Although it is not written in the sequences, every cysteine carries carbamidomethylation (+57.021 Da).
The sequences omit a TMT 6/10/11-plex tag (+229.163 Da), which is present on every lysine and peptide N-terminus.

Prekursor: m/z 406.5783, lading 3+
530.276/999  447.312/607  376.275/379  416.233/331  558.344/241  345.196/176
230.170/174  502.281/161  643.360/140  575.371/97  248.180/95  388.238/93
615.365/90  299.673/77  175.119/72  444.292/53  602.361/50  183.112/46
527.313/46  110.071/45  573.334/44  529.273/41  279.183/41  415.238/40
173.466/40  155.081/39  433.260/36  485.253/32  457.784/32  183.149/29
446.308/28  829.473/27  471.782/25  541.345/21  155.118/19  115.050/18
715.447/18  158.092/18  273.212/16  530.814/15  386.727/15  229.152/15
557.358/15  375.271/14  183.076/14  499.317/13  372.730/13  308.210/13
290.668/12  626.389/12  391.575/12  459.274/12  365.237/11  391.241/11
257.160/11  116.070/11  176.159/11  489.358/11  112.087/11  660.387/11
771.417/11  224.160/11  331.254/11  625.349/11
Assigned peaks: 224.160: y2++; 230.170: tag ion; 345.196: b1; 376.275: y1; 388.238: a2; 416.233: b2; 447.312: y2; 502.281: a3; 530.276: b3; 557.358: y3-H2O; 558.344: y3-NH3; 575.371: y3; 615.365: a4; 625.349: b4-H2O; 643.360: b4; 771.417: b5
Suggested sequence: DANLQAK
Match probability: 99%
Next best: none close
Calculated mass: 1216.7181 Da
Error: -4.1 ppm
Matched intensity: 73%
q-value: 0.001
Residues the ladder does not order: none

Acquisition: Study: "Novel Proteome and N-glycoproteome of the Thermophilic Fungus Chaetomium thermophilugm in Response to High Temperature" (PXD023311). The sample derives from Thermochaetoides thermophila. The sample: strain: CGMCC 3.17990; material: mycelium; medium: CCM medium; time: 3 days growth; temperature: 30, 50 and 55 °C mixed in one TMT set; fraction: 16. enzyme=trypsin. Fragmentation was carried out by HCD, with Q Exactive Plus as the instrument.